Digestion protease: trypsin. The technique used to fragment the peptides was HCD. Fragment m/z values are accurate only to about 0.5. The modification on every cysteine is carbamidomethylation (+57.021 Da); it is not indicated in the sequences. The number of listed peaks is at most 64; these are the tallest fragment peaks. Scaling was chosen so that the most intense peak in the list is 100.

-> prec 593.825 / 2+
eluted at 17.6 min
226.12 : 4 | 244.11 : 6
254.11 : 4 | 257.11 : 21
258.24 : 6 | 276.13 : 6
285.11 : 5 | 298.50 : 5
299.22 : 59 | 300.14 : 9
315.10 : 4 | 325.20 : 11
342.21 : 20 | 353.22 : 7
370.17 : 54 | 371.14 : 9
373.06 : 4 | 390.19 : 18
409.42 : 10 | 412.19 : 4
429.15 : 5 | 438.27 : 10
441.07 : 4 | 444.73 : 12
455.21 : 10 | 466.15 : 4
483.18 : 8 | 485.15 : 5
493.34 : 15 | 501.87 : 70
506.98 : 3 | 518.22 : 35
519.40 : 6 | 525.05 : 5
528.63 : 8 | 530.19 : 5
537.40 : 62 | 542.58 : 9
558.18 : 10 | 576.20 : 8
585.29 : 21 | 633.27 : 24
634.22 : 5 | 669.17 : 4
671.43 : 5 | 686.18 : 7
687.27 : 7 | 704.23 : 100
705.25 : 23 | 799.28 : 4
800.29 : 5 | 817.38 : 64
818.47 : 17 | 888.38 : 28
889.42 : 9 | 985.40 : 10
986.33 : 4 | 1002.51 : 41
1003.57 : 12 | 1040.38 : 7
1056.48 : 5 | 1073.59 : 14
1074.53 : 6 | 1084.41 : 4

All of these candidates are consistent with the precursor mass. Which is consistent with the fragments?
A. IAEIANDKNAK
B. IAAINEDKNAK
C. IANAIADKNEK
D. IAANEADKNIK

Choice C (IANAIADKNEK). For the b and y ions, the match counts are 6 for A, 11 for B, 18 for C and 9 for D.

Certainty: high, 99%
Peak identities: 704.23 y6 | 501.87 y9^2 | 817.38 y7 | 537.40 y10^2 | 299.22 b3 | 370.17 b4 | 1002.51 y9 | 518.22 y4 | 888.38 y8 | 633.27 y5 | 705.25 y6 isotope | 342.21 a4 | 390.19 y3 | 818.47 y7 isotope | 1073.59 y10 | 1003.57 y9 isotope | 444.73 y8^2 | 409.42 y7^2 | 985.40 y9-NH3 | 455.21 a5 | 889.42 y8 isotope | 371.14 b4 isotope | 483.18 b5 | 353.22 b4-NH3 | 1040.38 b10 | 519.40 y4 isotope | 276.13 y2 | 1074.53 y10 isotope | 1056.48 y10-NH3 | 800.29 y7-NH3 | 634.22 y5 isotope | 373.06 y3-NH3 | 669.17 b7 | 466.15 b5-NH3 | 986.33 y9-NH3 isotope